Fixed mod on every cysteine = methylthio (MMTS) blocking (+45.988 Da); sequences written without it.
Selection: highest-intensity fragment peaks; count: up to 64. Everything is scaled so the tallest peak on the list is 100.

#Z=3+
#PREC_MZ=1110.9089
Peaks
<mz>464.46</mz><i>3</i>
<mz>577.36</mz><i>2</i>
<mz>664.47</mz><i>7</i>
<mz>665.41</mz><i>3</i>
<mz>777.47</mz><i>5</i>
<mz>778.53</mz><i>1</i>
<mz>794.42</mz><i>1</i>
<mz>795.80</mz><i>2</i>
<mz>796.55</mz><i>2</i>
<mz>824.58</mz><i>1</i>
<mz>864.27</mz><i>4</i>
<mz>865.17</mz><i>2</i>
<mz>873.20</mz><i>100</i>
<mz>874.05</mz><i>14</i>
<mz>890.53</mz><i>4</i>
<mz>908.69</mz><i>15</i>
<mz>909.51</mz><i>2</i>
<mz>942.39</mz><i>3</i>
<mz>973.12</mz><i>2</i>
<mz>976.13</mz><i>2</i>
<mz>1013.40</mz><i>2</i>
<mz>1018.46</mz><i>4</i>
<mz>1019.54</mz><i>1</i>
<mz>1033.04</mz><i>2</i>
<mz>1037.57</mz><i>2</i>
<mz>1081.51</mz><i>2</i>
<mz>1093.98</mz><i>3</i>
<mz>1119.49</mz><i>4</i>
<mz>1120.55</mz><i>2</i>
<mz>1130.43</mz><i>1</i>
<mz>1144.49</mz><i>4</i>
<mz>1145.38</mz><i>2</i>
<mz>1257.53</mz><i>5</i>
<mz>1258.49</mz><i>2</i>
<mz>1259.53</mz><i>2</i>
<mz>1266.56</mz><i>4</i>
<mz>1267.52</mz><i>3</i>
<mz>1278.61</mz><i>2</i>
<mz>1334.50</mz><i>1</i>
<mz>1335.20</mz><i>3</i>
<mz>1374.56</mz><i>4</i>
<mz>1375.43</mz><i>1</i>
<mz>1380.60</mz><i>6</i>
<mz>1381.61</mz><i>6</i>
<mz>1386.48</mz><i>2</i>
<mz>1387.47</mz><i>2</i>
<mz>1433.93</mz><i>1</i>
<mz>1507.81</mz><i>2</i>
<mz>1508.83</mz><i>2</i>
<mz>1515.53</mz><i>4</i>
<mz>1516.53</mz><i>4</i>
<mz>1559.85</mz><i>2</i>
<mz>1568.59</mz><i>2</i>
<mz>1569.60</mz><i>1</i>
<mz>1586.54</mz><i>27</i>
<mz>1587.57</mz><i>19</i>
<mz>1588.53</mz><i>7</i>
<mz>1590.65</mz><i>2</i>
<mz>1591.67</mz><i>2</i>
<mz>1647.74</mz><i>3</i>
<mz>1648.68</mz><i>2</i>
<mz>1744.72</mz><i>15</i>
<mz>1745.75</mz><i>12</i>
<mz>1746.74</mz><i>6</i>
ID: LVN[Deamidated]EKELDAMLEEAPGPINFTQLLSLFAAR
Confidence: 0.85
PTMs: deamidation on N3; Formula: C150H240N36O47S; Calculated mass: 3329.7217 Da; Precursor mass error: -5.1 ppm; Backbone bonds with an ion: 15 of 29; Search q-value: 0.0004; Taxon: Bemisia tabaci
Peak labels: 777.47 y7 | 778.53 y7 13C | 795.80 y14^2 | 873.20 y16^2 | 890.53 y8 | 908.69 y17^2 | 942.39 b8 | 973.12 y18^2 | 1013.40 b9 | 1018.46 y9 | 1019.54 y9 13C | 1037.57 y19^2 | 1093.98 y20^2 | 1119.49 y10 | 1120.55 y10 13C | 1144.49 b10 | 1145.38 b10 13C | 1257.53 b11 | 1258.49 b11 13C | 1266.56 y11 | 1267.52 y11 13C | 1380.60 y12 | 1381.61 y12 13C | 1386.48 b12 | 1387.47 b12 13C | 1515.53 b13 | 1516.53 b13 13C | 1586.54 b14 | 1587.57 b14 13C | 1590.65 y14 | 1591.67 y14 13C | 1647.74 y15 | 1648.68 y15 13C | 1744.72 y16 | 1745.75 y16 13C

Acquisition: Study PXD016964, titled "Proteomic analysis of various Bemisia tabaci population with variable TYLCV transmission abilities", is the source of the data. Sample from Bemisia tabaci. Recorded for this sample: material: whole adult insects; medium: cotton seedlings. enzyme=trypsin. These spectra were measured on LTQ Orbitrap Velos. The fragment scans are low resolution (about ±0.5 m/z).